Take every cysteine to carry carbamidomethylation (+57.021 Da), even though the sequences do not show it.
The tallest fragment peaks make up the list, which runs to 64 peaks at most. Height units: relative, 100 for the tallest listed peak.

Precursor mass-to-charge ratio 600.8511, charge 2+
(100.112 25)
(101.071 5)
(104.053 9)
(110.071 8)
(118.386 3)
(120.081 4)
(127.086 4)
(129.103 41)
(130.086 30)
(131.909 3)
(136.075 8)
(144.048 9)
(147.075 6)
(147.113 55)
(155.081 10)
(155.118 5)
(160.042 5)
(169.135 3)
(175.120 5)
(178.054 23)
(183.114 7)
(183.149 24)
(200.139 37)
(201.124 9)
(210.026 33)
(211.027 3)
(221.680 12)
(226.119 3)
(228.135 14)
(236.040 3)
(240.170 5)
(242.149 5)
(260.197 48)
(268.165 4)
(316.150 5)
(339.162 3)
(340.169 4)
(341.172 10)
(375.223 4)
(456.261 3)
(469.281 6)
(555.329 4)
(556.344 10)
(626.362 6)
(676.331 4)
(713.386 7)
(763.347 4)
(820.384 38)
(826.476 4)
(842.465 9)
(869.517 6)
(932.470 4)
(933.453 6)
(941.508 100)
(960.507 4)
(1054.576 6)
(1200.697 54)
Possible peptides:
  LRGEVASIDIK - 99%
Explained intensity: 48%; Backbone bonds with an ion: 7 of 10; Measured neutral mass: 1199.688 Da; Order not fixed by the main ion series: L1-E4
Peak assignments:
m/z 941.508: b9
m/z 147.113: y1
m/z 1200.697: p
m/z 260.197: y2
m/z 129.103: y1-H2O
m/z 130.086: y1-NH3
m/z 713.386: b7
m/z 626.362: b6
m/z 1054.576: b10
m/z 316.150: int(SID)
m/z 826.476: b8
m/z 375.223: y3
m/z 555.329: b5
m/z 456.261: b4

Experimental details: Proteolysis was carried out with trypsin. The data come from Orbitrap Fusion. Processing: isotope clusters collapsed and converted to charge 1; other peaks left as measured.